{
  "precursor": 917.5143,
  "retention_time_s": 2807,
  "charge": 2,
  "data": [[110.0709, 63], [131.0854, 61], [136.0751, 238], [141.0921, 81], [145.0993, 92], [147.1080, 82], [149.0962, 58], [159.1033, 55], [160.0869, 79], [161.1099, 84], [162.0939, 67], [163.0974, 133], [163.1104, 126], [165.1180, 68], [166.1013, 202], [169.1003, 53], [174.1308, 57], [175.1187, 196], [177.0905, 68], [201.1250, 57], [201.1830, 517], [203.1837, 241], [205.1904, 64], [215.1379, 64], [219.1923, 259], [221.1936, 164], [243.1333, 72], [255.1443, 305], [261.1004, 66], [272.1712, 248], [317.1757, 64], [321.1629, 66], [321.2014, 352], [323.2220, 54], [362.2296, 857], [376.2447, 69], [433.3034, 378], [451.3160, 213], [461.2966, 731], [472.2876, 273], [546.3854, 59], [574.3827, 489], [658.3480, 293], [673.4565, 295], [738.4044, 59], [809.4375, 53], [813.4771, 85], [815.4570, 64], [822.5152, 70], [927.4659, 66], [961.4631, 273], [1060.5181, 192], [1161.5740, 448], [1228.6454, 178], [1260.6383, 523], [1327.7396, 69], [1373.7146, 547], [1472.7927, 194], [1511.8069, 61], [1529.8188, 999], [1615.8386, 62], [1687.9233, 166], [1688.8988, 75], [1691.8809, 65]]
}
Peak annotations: 1260.6383 -> y12, 1161.5740 -> y11, 255.1443 -> y2-NH3, 673.4565 -> b3, 658.3480 -> y6, 961.4631 -> y9, 472.2876 -> y4, 272.1712 -> y2, 175.1187 -> y1, 1060.5181 -> y10
Potential peptides: {"[+304.2054]-LRVTVSSEGESLPR": "very high, 99%"}
Theoretical neutral mass: 1833.0263 Da; Share of listed intensity explained: 25%; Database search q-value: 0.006; From protein: Ig-like domain-containing protein (G5E5T5); Position in protein: 47-60; Measured neutral mass: 1833.014 Da; Residues whose order the peaks leave open: L1-R2, S6-E8, G9-E10, S11-L12

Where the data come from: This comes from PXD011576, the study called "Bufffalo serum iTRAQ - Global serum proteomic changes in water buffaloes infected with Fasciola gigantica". Organism: Bos taurus. The sample: material: serum; extract: abundant protein depletion (ProteoMiner), tryptic peptides. Digested with trypsin. The peptide ions were fragmented by HCD; the mass spectrometer was LTQ Orbitrap.